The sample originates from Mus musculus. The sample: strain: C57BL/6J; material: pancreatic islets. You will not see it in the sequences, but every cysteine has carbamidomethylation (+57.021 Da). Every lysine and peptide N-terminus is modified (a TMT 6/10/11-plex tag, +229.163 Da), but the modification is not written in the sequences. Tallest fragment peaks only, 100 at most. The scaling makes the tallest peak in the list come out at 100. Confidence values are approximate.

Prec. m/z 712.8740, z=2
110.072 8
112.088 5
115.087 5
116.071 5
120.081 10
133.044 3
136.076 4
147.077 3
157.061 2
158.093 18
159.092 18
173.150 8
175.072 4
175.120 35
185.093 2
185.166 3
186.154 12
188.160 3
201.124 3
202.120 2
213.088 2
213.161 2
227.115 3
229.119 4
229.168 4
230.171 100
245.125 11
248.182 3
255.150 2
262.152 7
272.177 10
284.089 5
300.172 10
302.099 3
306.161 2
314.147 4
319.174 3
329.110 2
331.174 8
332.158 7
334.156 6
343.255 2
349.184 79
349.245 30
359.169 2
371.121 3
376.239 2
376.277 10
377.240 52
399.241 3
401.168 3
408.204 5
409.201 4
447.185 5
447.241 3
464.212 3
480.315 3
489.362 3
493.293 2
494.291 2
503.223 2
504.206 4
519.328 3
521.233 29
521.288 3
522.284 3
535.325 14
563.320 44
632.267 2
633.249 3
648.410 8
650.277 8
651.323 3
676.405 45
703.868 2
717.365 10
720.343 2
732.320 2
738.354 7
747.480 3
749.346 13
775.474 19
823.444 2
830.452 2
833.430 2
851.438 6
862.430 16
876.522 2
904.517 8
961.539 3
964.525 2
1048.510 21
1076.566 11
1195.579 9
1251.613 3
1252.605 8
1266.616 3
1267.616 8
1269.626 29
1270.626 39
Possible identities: {"FWLVEGN(+0.98)SSR": "99%"}
Chemical formula: C62[13C]4H98N15[15N]O19
Calculated mass: 1423.7299 Da
Backbone bonds with an ion: 9 of 9
Organism: Mus musculus
Observed mass: 1423.733 Da
Peak annotations:
- 175.120: y1
- 262.152: y2
- 349.184: y3
- 464.212: y4
- 521.233: y5
- 650.277: y6
- 749.346: y7
- 862.430: y8
- 1048.510: y9
- 377.240: b1
- 563.320: b2
- 676.405: b3
- 775.474: b4
- 904.517: b5
- 961.539: b6
- 1076.566: b7
- 158.093: y1-NH3
- 245.125: y2-NH3
- 331.174: y3-H2O
- 332.158: y3-NH3
- 447.185: y4-NH3
- 503.223: y5-H2O
- 504.206: y5-NH3
- 632.267: y6-H2O
- 633.249: y6-NH3
- 732.320: y7-NH3
- 349.245: a1
- 535.325: a2
- 648.410: a3
- 747.480: a4
- 876.522: a5
- 703.868: parent-H2O(2+)
- 147.077: int(SS-CO)
- 157.061: int(SS-H2O)
- 175.072: int(SS)
- 185.166: int(LV-CO)
- 201.124: int(VE-CO)
- 213.161: int(LV)
- 229.119: int(VE)
- 272.177: int(WL-CO)
- 284.089: int(EGN(+0.98)-H2O)
- 300.172: int(WL)
- 302.099: int(EGN(+0.98))
- 399.241: int(WLV)
- 401.168: int(VEGN(+0.98))
- 112.088: imm(R-NH3)
- 120.081: imm(F)
- 159.092: imm(W)
- 230.171: whole tag